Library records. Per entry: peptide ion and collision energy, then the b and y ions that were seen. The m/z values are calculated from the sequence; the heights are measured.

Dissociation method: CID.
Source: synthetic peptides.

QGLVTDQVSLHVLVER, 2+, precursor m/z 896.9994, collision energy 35
299.171 3 [b3]
304.162 4 [y2]
398.240 2 [b4]
403.230 7 [y3]
499.287 2 [b5]
516.314 18 [y4]
526.317 7 [y9^2]
589.812 3 [b11^2]
590.346 9 [y10^2]
614.314 7 [b6]
615.382 20 [y5]
639.346 2 [b12^2]
647.859 4 [y11^2]
695.888 3 [b13^2]
698.383 13 [y12^2]
742.373 7 [b7]
745.422 3 [b14^2]
747.917 10 [y13^2]
752.441 27 [y6]
804.459 19 [y14^2]
809.944 4 [b15^2]
832.970 32 [y15^2]
841.441 16 [b8]
865.525 100 [y7]
928.473 3 [b9]
952.557 44 [y8]
1041.557 5 [b10]
1051.626 20 [y9]
1178.616 11 [b11]
1179.684 34 [y10]
1277.685 10 [b12]
1294.711 13 [y11]
1390.769 3 [b13]
1395.759 13 [y12]
1489.837 3 [b14]
1494.828 5 [y13]
1618.880 2 [b15]

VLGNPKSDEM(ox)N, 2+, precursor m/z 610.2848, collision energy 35
213.160 27 [b2]
270.181 6 [b3]
280.096 12 [y2]
384.224 31 [b4]
409.139 9 [y3]
418.676 6 [y7^2]
470.740 3 [b9^2]
504.209 12 [y9^2]
524.166 5 [y4]
544.258 98 [b10^2]
560.751 19 [y10^2]
739.293 5 [y6]
811.431 19 [b8]
836.345 100 [y7]
940.473 17 [b9]
950.388 11 [y8]
1007.410 91 [y9]
1087.509 12 [b10]

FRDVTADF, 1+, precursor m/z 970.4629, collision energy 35
419.204 4 [b3]
690.357 3 [b6]
805.384 100 [b7]
823.394 27 [y7]

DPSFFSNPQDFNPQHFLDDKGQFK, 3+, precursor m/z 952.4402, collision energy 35
300.119 3 [b3]
419.209 2 [y7^2]
447.187 3 [b4]
479.261 5 [y4]
549.285 4 [y9^2]
594.256 14 [b5]
607.356 12 [y5]
617.814 3 [y10^2]
681.288 8 [b6]
722.383 13 [y6]
730.370 17 [y12^2]
787.392 10 [y13^2]
795.331 18 [b7]
837.410 5 [y7]
860.926 37 [y14^2]
879.879 7 [b15^2]
892.384 3 [b8]
918.439 12 [y15^2]
982.469 2 [y16^2]
1009.955 1 [b17^2]
1020.442 3 [b9]
1030.995 100 [y17^2]
1067.469 9 [b18^2]
1088.016 18 [y18^2]
1097.563 5 [y9]
1124.982 8 [b19^2]
1131.532 59 [y19^2]
1135.469 6 [b10]
1189.030 3 [b20^2]
1205.067 92 [y20^2]
1217.540 2 [b21^2]
1234.621 3 [y10]
1278.601 25 [y21^2]
1281.570 3 [b22^2]
1282.537 5 [b11]
1322.117 15 [y22^2]
1355.104 6 [b23^2]
1362.680 3 [y11]
1396.580 4 [b12]
1459.733 2 [y12]
1573.776 1 [y13]

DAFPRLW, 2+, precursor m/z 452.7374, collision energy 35
187.071 11 [b2]
205.097 11 [y1]
286.171 2 [y4^2]
334.140 43 [b3]
359.705 45 [y5^2]
431.193 3 [b4]
474.282 2 [y3]
571.335 100 [y4]
700.378 9 [b6]
718.404 18 [y5]

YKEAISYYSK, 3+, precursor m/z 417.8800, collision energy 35
147.113 1 [y1]
234.145 4 [y2]
280.639 43 [y4^2]
292.166 3 [b2]
303.168 54 [b5^2]
324.155 71 [y5^2]
346.684 16 [b6^2]
380.697 6 [y6^2]
397.208 50 [y3]
428.216 1 [b7^2]
492.245 19 [b4]
544.785 6 [y9^2]
553.264 1 [b9^2]
560.271 40 [y4]
605.329 38 [b5]
647.304 100 [y5]
692.361 9 [b6]

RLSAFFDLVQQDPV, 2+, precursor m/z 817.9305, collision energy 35
330.166 12 [y3]
357.224 2 [b3]
428.262 4 [b4]
458.225 7 [y4]
525.293 2 [b9^2]
575.330 11 [b5]
586.283 24 [y5]
589.322 2 [b10^2]
653.351 4 [b11^2]
685.352 13 [y6]
710.865 28 [b12^2]
722.398 15 [b6]
759.391 14 [b13^2]
798.436 6 [y7]
837.425 12 [b7]
913.463 6 [y8]
950.509 28 [b8]
1049.578 100 [b9]
1060.531 6 [y9]
1177.636 31 [b10]
1207.599 4 [y10]
1278.636 1 [y11]
1305.695 30 [b11]
1365.668 2 [y12]
1420.722 79 [b12]